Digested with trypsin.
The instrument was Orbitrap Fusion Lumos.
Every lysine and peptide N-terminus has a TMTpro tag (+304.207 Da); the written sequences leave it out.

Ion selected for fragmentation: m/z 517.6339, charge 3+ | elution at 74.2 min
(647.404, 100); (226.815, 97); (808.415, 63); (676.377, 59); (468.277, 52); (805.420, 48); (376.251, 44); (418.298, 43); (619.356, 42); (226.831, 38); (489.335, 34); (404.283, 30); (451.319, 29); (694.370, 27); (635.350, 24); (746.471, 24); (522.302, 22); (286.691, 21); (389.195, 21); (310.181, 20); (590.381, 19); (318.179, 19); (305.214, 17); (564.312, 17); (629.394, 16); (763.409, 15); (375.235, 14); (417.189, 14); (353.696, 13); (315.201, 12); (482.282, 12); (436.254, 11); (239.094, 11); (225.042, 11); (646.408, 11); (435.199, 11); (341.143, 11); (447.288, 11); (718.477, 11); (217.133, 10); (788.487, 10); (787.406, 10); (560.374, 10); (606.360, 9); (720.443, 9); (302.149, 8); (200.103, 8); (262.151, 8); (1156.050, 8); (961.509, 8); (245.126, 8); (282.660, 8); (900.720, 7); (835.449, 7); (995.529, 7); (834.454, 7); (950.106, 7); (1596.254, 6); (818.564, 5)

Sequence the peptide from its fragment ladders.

Neutral precursor mass: 1549.880 Da, from m/z 517.6339 at charge 3+.

y series, C-terminal residue first, counted from water plus a proton (19.018):
y2 262.151: +243.133 = perhaps R + S (order unknown)
y3 375.235: +113.084 = L/I
y4 522.302: +147.067 = F
y5 619.356: +97.054 = P
y6 676.377: +57.021 = G
y7 805.420: +129.043 = E
y? 961.509: +156.089 = perhaps R, or G + V (order unknown)
Step from the final y ion to the whole peptide (MH+): 589.38 = a gap of unknown composition

The b series goes from the N-terminus, and its starting value is a proton (1.007):
b1 376.251: +375.244 = A with the terminal +304.21
b2 489.335: +113.084 = L/I
b3 590.381: +101.046 = T
b4 647.404: +57.023 = G
b5 746.471: +99.067 = V

From these steps alone: ALTGVEGPFL[243.133 Da]. I and L are not distinguished.

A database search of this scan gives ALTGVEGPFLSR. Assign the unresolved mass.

243.133 = SR (calculated 243.133)
Whole peptide: calculated 1549.879 Da, measured 1549.880.

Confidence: very strong
Identified fragments: b4 = 647.404, y6 = 676.377, y7 = 805.420, b1 = 376.251, y5 = 619.356, b2 = 489.335, b5 = 746.471, y4 = 522.302, y5 2+ = 310.181, b3 = 590.381, whole tag = 305.214, b4-H2O = 629.394, y3 = 375.235, a5 = 718.477, y7-H2O = 787.406, internal-GPF = 302.149, y2 = 262.151, y9 = 961.509, y2-NH3 = 245.126